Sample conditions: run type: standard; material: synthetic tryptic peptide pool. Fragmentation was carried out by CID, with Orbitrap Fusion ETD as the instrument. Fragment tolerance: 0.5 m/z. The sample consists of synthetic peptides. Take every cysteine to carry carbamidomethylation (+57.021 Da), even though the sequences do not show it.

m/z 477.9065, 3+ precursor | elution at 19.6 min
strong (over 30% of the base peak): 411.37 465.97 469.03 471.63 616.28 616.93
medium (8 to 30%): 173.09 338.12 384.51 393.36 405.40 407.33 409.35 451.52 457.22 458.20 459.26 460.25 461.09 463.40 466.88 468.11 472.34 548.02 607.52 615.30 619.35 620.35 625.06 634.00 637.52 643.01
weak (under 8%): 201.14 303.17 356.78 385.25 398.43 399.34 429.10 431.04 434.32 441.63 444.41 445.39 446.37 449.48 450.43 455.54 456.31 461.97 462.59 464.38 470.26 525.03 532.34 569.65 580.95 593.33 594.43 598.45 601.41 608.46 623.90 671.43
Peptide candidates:
#1 TVHYNPTSTKHF - almost certain
PTMs: none
Formula: C65H94N18O19
Error: +2.4 ppm
Matched intensity: 42%
Bond coverage: 9 of 11
Order not fixed by the main ion series: T1-V2, T9-K10
Marked peaks: a2 (173.09); b2 (201.14); y2 (303.17); b3 (338.12); b6 2+ (356.78); b7 2+ (407.33); y7 2+ (409.35); y10 3+ (411.37); y8 2+ (465.97); y4 (532.34); y9 2+ (548.02); b5 (615.30); y10 2+ (616.28); y5 (619.35); y5 isotope (620.35); b11-H2O 2+ (625.06); b11 2+ (634.00)